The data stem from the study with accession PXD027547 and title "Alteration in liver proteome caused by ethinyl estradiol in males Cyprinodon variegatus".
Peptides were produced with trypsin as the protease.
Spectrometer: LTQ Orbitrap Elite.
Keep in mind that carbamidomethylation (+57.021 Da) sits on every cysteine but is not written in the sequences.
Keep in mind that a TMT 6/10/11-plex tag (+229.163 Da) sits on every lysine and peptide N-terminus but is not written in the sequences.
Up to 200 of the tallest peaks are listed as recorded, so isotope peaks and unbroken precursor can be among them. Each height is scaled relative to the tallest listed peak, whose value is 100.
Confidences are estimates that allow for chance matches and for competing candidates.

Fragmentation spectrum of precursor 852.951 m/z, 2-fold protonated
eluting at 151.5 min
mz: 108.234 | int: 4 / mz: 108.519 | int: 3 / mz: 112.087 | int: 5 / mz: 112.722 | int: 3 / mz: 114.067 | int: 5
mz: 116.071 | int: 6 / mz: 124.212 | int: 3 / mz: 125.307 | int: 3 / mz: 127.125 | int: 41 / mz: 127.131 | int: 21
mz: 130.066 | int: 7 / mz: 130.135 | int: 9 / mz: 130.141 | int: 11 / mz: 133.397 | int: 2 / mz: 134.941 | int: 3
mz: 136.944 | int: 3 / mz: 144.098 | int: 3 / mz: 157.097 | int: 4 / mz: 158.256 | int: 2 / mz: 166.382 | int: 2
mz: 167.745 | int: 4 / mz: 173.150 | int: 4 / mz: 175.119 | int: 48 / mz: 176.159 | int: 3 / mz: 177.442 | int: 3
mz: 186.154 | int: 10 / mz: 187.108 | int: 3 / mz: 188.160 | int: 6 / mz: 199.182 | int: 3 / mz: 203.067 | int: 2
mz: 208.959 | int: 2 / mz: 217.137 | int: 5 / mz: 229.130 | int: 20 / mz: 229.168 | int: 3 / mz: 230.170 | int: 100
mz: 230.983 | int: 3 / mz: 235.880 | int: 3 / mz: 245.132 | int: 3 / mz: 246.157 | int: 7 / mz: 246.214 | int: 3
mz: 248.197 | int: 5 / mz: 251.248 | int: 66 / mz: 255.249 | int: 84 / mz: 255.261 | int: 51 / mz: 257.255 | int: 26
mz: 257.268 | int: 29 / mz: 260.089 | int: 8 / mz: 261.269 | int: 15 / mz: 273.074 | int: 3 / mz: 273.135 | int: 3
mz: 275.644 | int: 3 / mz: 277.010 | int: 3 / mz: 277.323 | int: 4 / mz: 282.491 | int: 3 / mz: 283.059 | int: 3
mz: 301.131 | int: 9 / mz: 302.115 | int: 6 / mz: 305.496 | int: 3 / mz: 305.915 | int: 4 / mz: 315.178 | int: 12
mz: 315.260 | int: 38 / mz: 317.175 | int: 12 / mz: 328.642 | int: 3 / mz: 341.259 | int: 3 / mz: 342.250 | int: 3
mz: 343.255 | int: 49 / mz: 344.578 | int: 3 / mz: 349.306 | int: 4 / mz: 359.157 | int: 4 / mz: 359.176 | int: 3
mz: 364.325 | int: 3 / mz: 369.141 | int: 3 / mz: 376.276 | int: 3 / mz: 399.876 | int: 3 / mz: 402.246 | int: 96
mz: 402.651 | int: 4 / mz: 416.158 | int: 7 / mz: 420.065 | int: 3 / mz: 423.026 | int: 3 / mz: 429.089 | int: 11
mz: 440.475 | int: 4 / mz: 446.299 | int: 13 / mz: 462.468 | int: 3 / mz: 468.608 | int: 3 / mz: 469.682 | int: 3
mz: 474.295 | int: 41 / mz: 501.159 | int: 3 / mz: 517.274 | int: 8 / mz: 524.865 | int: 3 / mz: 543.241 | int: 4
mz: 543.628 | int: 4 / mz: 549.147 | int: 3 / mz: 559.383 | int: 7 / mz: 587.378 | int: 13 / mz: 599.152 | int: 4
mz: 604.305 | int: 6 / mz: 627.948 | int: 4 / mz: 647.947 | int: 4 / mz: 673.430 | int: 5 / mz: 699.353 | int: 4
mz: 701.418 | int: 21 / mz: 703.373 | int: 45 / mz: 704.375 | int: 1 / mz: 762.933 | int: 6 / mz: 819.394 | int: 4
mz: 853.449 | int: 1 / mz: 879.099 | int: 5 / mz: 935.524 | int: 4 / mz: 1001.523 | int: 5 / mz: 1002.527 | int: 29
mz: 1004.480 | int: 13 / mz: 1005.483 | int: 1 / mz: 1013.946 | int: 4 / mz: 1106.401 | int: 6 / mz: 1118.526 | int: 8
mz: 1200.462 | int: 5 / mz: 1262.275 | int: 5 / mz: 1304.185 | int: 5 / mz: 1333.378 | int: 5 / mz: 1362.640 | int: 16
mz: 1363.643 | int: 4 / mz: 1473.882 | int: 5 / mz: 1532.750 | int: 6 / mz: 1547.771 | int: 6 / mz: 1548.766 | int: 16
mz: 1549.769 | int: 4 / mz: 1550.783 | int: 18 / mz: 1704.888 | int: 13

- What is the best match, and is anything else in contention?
    LMLNWDVSN[Deamidated]GVAR: 0.99

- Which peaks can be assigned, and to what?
  y1 = 175.119; y2 = 246.157; y4 = 402.246; y5 = 517.274; y6 = 604.305; y7 = 703.373; y9 = 1004.480; y10 = 1118.526; y12 = 1362.640; b1 = 343.255; b2 = 474.295; b3 = 587.378; b4 = 701.418; b6 = 1002.527; y2-NH3 = 229.130; a1 = 315.260; a2 = 446.299; a3 = 559.383; a4 = 673.430; precursor = 1704.888; internal-SN[Deamidated]G = 260.089; internal-VSN[Deamidated]G = 359.157; internal-MLN = 359.176; internal-NWD = 416.158; Imm-R-NH3 = 112.087; tag ion = 230.170; tag reporter = 127.125; tag reporter = 127.131; tag reporter = 130.135; tag reporter = 130.141; y7 isotope = 704.375; y9 isotope = 1005.483; y12 isotope = 1363.643